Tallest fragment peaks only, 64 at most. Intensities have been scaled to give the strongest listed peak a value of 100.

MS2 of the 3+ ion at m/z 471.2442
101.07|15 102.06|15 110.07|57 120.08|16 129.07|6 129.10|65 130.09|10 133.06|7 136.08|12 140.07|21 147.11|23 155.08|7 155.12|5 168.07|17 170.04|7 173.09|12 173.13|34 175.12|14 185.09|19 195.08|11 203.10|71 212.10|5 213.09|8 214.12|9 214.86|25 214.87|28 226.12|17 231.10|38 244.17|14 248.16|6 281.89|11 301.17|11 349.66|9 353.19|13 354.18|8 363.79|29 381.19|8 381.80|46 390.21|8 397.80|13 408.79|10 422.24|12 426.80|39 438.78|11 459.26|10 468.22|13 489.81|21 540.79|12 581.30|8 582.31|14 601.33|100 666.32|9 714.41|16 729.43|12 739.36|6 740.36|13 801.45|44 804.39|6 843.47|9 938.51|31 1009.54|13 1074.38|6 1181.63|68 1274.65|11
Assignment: TETAAHSLPQQTK
Estimated probability: 0.99
Could also be: n/a
Molecular formula: C59H98N18O22; Source protein: Centrosomal protein of 55 kDa (CEP55, Q53EZ4); Species: Homo sapiens; Neutral mass: 1410.711 Da; Stretches of unproven order: T1-E2, P9-Q11
Identified fragments: Q immonium 101.07, E immonium 102.06, H immonium 110.07, y1-H2O 129.10, y1-NH3 130.09, y1 147.11, int TA-H2O 155.08, int TA 173.09, a2 203.10, b2-H2O 213.09, int PQ 226.12, b2 231.10, y2 248.16, y5^2+ 301.17, b7^2+ 349.66, int PQQ 354.18, int TAAH 381.19, y10^2+ 540.79, y11-H2O^2+ 582.31, y5 601.33, y6 714.41, y7 801.45, y8 938.51, y9 1009.54, y11 1181.63

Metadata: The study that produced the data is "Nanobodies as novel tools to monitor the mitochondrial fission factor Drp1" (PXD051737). Organism of origin: Homo sapiens. Experimental condition: strain: HEK293; material: cell lysate pull-down (bound fraction); extract: nanotrap immunoprecipitation. Protease: trypsin. These spectra were measured on Q Exactive HF. Fragments with a clear isotope pattern were recalculated as singly charged ions.